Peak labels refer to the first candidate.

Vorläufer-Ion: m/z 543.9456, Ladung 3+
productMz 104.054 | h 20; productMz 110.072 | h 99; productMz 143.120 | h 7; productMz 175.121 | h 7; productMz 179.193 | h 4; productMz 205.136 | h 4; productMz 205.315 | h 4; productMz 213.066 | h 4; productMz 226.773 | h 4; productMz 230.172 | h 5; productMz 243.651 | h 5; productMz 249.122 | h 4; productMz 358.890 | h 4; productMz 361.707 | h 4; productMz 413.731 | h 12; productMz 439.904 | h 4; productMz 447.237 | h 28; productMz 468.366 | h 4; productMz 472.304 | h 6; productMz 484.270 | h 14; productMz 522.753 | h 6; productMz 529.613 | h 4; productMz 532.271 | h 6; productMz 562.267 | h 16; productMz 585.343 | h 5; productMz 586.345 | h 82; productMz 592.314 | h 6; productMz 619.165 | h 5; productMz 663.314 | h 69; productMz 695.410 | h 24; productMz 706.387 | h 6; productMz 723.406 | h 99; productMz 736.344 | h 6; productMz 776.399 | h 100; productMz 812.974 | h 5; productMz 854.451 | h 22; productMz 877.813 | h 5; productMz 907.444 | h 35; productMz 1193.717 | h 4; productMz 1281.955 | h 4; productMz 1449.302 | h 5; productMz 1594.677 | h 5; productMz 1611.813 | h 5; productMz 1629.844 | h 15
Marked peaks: 776.399 -> y7, 110.072 -> imm H, 723.406 -> b4, 586.345 -> b3, 663.314 -> y6, 907.444 -> y8, 447.237 -> y4, 695.410 -> a4, 854.451 -> b5, 104.054 -> imm M, 562.267 -> y5, 1629.844 -> precursor, 484.270 -> b6(2+), 175.121 -> y1, 472.304 -> b2, 706.387 -> b4-NH3, 592.314 -> b8(2+), 522.753 -> y9(2+), 230.172 -> whole tag
Peptide: [+229.1629]-ELNHMLTDTGNR (99%)
Elemental formula: C64[13C]4H113N20[15N]O23S
Calculated monoisotopic mass: 1628.8143 Da
Bond coverage: 8 of 11
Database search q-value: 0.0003
Protein: Protein S100-A16 (S100a16, Q9D708)
Residues: 45-56
Measured neutral mass: 1628.815 Da

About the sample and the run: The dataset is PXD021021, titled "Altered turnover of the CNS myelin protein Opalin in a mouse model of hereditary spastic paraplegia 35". Species: Mus musculus. The study asks how loss of fatty acid 2-hydroxylase (FA2H), the cause of spastic paraplegia 35, changes the protein make-up of central nervous system myelin. Brain myelin from wild-type and FA2H knockout mice aged 6, 13 and 17 months was compared by TMT-labelled quantitative proteomics. Recorded for this sample: material: brain myelin; mixed conditions: wild type and FA2H knockout at 6, 13 and 17 months. The digest was prepared with trypsin. These spectra were measured on LTQ Orbitrap Velos. The software merged each recognised isotope cluster into one peak at charge 1.